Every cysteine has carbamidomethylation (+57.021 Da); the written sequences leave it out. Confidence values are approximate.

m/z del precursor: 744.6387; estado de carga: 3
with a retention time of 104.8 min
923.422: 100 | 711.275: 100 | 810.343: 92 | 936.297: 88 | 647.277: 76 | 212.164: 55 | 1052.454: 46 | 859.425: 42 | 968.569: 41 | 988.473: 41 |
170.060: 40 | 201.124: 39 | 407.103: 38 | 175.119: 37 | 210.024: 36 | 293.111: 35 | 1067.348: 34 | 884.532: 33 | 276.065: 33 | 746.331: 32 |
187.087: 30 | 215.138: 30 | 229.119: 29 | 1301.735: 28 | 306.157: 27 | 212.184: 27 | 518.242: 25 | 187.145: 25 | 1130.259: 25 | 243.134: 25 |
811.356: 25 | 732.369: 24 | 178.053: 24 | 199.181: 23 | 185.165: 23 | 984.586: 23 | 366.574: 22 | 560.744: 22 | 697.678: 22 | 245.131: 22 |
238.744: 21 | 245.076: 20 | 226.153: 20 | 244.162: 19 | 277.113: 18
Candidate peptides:
1) CDMVDDAEMLELVEM(+15.99)EMR: 0.95
Modifications: oxidation on M15
Precursor mass error: +0.8 ppm
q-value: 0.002
Fragment assignments: y7 (923.422), y5 (711.275), y6 (810.343), b8 (936.297), y5-CH4SO (647.277), y8 (1052.454), y7-CH4SO (859.425), y8-CH4SO (988.473), b3 (407.103), y1 (175.119), b9 (1067.348), b2 (276.065), y2 (306.157)

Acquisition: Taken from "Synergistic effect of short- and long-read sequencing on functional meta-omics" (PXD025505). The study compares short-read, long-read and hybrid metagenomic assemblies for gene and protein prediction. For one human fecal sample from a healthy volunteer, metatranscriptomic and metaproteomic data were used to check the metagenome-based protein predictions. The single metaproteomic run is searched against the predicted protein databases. Experimental condition: organism: human gut metagenome; material: feces; clinical group: healthy; extract: protein fraction from sequential DNA/RNA/protein extraction, in-gel tryptic digest. Cleavage enzyme: trypsin. Data acquired on Q Exactive HF.